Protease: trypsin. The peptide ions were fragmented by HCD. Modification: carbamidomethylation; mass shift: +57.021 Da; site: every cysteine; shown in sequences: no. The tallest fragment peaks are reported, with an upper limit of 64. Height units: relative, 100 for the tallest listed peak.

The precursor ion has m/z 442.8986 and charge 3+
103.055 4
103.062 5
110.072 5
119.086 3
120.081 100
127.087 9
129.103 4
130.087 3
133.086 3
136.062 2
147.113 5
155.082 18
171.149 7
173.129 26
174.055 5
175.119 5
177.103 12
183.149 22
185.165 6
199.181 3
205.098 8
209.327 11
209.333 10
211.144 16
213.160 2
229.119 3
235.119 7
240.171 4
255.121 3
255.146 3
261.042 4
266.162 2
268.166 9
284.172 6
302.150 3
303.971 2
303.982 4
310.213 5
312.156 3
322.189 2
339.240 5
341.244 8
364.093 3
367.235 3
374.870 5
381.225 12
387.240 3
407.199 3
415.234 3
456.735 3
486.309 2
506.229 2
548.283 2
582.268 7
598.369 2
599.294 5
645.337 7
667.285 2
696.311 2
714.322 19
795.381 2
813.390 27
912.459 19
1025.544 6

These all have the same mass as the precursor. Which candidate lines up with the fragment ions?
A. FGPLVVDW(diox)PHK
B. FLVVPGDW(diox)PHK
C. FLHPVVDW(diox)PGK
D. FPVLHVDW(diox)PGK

Option A: FGPLVVDW(diox)PHK. Matching the b and y ions to the spectrum gives 13 for A, 5 for B, 1 for C and 1 for D.

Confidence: 0.90
Labelled peaks: immonium H = 110.072 | immonium F = 120.081 | internal GP-CO = 127.087 | y(1)-H2O = 129.103 | y(1)-NH3 = 130.087 | y(1) = 147.113 | internal GP = 155.082 | a(2) = 177.103 | internal PL-CO = 183.149 | internal LV-CO = 185.165 | b(2) = 205.098 | internal PL = 211.144 | internal LV = 213.160 | internal PH = 235.119 | y(2)-H2O = 266.162 | internal GPL = 268.166 | y(2) = 284.172 | b(3) = 302.150 | internal PLV = 310.213 | internal GPLV = 367.235 | y(9)+++ = 374.870 | y(3) = 381.225 | a(4) = 387.240 | y(6)++ = 407.199 | b(4) = 415.234 | y(7)++ = 456.735 | y(4)-NH3 = 582.268 | y(4) = 599.294 | y(5)-H2O = 696.311 | y(5) = 714.322 | y(6)-H2O = 795.381 | y(6) = 813.390 | y(7) = 912.459 | y(8) = 1025.544